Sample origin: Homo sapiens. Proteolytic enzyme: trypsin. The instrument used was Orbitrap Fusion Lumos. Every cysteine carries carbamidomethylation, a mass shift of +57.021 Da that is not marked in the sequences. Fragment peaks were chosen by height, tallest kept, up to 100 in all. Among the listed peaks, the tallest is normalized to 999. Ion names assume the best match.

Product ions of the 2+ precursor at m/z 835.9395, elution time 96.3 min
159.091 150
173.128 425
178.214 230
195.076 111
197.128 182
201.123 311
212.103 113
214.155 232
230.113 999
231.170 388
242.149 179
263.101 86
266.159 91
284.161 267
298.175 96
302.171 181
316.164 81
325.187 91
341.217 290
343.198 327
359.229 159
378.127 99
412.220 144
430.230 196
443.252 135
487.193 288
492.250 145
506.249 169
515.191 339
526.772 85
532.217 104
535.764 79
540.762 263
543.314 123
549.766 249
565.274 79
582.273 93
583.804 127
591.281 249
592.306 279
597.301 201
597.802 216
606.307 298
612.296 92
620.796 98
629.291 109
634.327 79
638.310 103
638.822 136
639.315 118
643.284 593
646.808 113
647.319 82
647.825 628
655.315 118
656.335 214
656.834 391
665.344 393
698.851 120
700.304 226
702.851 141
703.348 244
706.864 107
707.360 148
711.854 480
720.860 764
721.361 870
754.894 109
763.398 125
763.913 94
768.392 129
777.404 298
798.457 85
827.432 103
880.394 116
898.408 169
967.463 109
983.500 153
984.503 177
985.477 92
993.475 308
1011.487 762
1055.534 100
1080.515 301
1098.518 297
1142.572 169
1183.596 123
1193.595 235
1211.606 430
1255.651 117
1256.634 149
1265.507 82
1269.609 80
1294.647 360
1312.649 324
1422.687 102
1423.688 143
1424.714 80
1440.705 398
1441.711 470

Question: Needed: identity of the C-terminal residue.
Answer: Valine [V].

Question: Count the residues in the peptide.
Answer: 15 residues.

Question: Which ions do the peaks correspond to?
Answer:
ion	m/z
int. IS-28	173.128
int. IS	201.123
int. TQ-18	212.103
int. QI-28	214.155
int. TQ	230.113
y2	231.170
int. QI	242.149
b2	263.101
int. HK	266.159
int. TIS-18	284.161
int. TIS	302.171
int. LTQ-18	325.187
y3-18	341.217
int. LTQ	343.198
y3	359.229
b3	378.127
int. SLTQ	430.230
y4-17	443.252
a4	487.193
b9^2	506.249
b4	515.191
b10-18^2	540.762
b10^2	549.766
b11-18^2	597.301
b11-17^2	597.802
b11^2	606.307
b5	643.284
b12-18^2	647.825
b12^2	656.834
b6	700.304
b13-18^2	711.854
b13^2	720.860
b13^2 13C	721.361
b14-18^2	768.392
b14^2	777.404
precursor-17^2	827.432
b8-18	880.394
b8	898.408
a9	983.500
a9 13C	984.503
b9-18	993.475
b9	1011.487
b10-18	1080.515
b10	1098.518
b11-18	1193.595
b11	1211.606
b12-18	1294.647
b12	1312.649
b13-18	1422.687
b13-17	1423.688
b13	1440.705
b13 13C	1441.711

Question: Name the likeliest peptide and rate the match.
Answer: FDDHKGPTISLTQIV
Confidence: near certain, 99%
Could also be: none

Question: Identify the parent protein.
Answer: V-type proton ATPase subunit S1 (ATP6AP1, Q15904), residues 456 to 470.